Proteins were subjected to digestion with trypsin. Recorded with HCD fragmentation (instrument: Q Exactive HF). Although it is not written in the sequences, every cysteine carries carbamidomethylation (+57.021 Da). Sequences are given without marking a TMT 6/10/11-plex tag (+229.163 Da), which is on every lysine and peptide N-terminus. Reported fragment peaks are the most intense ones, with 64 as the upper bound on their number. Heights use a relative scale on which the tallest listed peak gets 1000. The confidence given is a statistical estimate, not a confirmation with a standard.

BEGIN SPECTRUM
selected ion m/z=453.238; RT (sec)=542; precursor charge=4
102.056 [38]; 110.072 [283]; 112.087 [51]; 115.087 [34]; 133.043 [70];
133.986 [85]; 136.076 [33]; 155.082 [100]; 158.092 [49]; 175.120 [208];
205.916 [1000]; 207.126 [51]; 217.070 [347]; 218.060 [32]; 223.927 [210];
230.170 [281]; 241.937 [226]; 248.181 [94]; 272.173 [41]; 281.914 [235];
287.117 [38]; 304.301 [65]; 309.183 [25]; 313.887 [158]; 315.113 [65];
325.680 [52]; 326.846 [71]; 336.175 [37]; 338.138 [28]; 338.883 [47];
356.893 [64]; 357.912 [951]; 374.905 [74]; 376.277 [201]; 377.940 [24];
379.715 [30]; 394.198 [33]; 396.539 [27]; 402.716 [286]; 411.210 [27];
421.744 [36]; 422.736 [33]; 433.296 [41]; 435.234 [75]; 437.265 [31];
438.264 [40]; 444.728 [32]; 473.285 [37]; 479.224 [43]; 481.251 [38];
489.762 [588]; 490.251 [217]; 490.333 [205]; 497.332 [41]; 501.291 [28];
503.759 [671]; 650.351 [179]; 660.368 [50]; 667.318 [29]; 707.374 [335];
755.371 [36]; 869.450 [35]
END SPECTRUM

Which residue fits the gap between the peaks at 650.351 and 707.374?
With a residue mass of 57.021, glycine (G) matches the gap of 57.023.

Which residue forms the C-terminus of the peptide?
Lysine (K).

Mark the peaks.
376.277  y1
650.351  y3
325.680  y3^2
707.374  y4
402.716  y5^2
869.450  b5
435.234  b5^2
503.759  b6^2
336.175  b6^3
394.198  y5-17^2
755.371  b4-17
315.113  int(PGC)
102.056  immonium E
110.072  immonium H
112.087  immonium R-17
133.043  immonium C(cam)
230.170  tag ion

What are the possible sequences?
ERPCPHPGCNK [0.95]